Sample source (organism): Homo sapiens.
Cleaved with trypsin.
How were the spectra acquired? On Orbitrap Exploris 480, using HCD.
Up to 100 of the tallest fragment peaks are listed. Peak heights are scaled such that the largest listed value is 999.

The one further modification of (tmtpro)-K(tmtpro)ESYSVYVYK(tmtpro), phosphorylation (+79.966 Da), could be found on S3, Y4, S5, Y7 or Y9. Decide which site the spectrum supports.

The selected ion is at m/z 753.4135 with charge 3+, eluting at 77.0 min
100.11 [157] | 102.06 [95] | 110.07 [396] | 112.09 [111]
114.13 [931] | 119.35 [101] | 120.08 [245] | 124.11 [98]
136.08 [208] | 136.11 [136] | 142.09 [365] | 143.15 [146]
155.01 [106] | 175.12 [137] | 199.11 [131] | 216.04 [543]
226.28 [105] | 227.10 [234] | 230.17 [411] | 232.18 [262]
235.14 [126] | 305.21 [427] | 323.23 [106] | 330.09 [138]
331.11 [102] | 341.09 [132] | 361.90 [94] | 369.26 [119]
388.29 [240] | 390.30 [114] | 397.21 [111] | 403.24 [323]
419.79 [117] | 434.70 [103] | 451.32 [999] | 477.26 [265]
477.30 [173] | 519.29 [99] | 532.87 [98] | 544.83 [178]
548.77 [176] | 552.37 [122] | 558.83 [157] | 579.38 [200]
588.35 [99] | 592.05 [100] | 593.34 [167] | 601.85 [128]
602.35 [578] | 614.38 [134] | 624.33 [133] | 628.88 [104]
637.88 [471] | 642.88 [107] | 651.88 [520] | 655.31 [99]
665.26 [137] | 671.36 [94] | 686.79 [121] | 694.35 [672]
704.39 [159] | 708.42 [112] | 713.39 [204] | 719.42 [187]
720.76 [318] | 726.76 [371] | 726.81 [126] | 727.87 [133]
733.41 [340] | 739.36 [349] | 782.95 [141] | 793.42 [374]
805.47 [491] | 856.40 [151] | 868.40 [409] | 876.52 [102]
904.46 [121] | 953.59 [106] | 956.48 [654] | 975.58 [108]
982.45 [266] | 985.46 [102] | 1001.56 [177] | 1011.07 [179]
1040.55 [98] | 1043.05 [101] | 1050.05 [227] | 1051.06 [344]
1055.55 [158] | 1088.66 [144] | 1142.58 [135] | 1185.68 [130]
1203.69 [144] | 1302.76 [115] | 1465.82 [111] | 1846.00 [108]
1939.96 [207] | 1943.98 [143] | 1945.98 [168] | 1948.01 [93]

Site = Y9; peptide = (tmtpro)-K(tmtpro)ESYSVYVY(ph)K(tmtpro). Placement on Y9 fits y2 at 694.35, b7^2 at 733.41 and y3 at 793.42; placement on Y7 does not. With the modification on Y9 there is a fit to b5^2 at 602.35, y2 at 694.35 and y4 at 956.48; with it on S5 there is not. Checked against b5^2 at 602.35, y2 at 694.35 and y4 at 956.48: Y9 fits, no fit for Y4.

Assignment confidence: near certain, 99%
Assigned peaks:
102.06,immonium E
136.08,immonium Y
216.04,immonium Y(ph)
305.21,cleaved tag
369.26,b1^2
397.21,y3^2
451.32,y1
477.30,b3^2
558.83,b4^2
593.34,b5-H2O^2
602.35,b5^2
642.88,b6-H2O^2
651.88,b6^2
694.35,y2
720.76,precursor-H3PO4^3
733.41,b7^2
782.95,b8^2
793.42,y3
904.46,b9^2
953.59,b3
956.48,y4
1055.55,y5
1142.58,y6
1185.68,b5-H2O
1203.69,b5
1302.76,b6
1465.82,b7